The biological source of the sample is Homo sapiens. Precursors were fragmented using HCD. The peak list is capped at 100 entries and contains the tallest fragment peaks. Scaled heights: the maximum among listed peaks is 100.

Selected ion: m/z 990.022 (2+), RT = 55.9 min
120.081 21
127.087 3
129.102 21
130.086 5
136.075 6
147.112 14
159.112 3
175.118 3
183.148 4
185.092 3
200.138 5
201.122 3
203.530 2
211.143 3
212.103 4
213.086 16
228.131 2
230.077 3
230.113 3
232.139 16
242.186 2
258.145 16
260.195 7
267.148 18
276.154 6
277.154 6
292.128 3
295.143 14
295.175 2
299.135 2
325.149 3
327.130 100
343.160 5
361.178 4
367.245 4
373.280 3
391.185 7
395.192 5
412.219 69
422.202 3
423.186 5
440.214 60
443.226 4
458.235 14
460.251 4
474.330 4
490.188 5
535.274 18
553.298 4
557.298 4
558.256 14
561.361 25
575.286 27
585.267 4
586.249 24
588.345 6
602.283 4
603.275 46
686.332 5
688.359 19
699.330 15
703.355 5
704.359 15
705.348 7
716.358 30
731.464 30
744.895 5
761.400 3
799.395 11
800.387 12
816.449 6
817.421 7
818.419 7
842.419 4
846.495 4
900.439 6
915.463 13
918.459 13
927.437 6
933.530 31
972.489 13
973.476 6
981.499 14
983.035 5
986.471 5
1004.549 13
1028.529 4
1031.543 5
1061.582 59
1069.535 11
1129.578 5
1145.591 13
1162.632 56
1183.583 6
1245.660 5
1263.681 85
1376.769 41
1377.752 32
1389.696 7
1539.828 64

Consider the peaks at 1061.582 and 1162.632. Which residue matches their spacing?
Here the gap is 101.050, a match for threonine (T) with its residue mass of 101.048.

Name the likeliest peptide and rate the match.
PDNIYLTTGASDGISTILK (99%)

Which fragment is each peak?
129.102 (y1-H2O), 130.086 (y1-NH3), 136.075 (imm Y), 147.112 (y1), 185.092 (a2), 201.122 (IS internal), 212.103 (TGA-H2O internal), 213.086 (b2), 230.077 (DN internal), 230.113 (TGA internal), 242.186 (y2-H2O), 258.145 (GIS internal), 260.195 (y2), 277.154 (IY internal), 299.135 (a3), 327.130 (b3), 343.160 (DNI internal), 373.280 (y3), 412.219 (a4), 422.202 (b4-H2O), 423.186 (b4-NH3), 440.214 (b4), 474.330 (y4), 561.361 (y5), 575.286 (a5), 585.267 (b5-H2O), 586.249 (b5-NH3), 603.275 (b5), 699.330 (b6-NH3), 716.358 (b6), 731.464 (y7), 761.400 (y15-H2O 2+), 799.395 (b7-H2O), 800.387 (b7-NH3), 817.421 (b7), 818.419 (b7 13C), 846.495 (y8), 900.439 (b8-H2O), 918.459 (b8), 933.530 (y9), 981.499 (p-NH3 2+), 1004.549 (y10), 1061.582 (y11), 1145.591 (y12-NH3), 1162.632 (y12), 1245.660 (y13-H2O), 1263.681 (y13), 1376.769 (y14), 1539.828 (y15)

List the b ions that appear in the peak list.
b2, b3, b4, b5, b6, b7 and b8.